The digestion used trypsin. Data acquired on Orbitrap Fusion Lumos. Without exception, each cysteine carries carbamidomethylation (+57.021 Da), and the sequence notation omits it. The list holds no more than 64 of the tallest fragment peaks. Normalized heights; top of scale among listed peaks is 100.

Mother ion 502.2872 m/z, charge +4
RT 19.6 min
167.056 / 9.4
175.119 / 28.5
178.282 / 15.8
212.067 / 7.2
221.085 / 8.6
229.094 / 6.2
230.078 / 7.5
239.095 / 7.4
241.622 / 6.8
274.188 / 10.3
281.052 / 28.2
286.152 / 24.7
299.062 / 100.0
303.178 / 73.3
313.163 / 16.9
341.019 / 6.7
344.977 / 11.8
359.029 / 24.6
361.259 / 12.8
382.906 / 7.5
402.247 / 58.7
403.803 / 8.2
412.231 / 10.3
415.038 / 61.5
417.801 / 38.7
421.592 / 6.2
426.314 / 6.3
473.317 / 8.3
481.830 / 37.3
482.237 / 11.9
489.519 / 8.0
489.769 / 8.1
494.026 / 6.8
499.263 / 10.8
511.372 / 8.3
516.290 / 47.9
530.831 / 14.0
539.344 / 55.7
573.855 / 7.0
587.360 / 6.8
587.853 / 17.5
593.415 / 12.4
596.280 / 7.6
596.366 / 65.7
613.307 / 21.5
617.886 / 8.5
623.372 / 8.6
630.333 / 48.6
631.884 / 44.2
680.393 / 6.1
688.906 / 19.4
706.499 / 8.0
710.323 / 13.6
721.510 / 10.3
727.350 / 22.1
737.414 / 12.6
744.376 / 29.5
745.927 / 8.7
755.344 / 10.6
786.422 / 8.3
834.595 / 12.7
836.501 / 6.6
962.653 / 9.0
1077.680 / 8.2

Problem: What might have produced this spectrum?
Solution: {"KLLRPILQDNANNNVQR": 0.99}

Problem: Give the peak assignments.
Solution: y1 = 175.119, int. NN = 229.094, int. DN = 230.078, y2-NH3 = 286.152, y2 = 303.178, b6++ = 361.259, y3 = 402.247, b7++ = 417.801, b11+++ = 421.592, b8-NH3++ = 473.317, b8++ = 481.830, y4-NH3 = 499.263, b4 = 511.372, y4 = 516.290, b9-NH3++ = 530.831, b9++ = 539.344, b10-H2O++ = 587.360, b10-NH3++ = 587.853, b10++ = 596.366, y5-NH3 = 613.307, b11-NH3++ = 623.372, y5 = 630.333, b11++ = 631.884, b12-NH3++ = 680.393, b12++ = 688.906, b6 = 721.510, y6-NH3 = 727.350, b13-NH3++ = 737.414, y6 = 744.376, b13++ = 745.927, b7 = 834.595, b8 = 962.653, b9 = 1077.680

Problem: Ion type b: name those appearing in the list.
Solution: b4, b6, b7, b8, b9, b10, b11, b12 and b13.

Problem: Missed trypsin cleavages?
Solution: 1 altogether: after K1.

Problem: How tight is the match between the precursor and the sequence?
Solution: m/z (calc) = 502.2868; error = +0.8 ppm.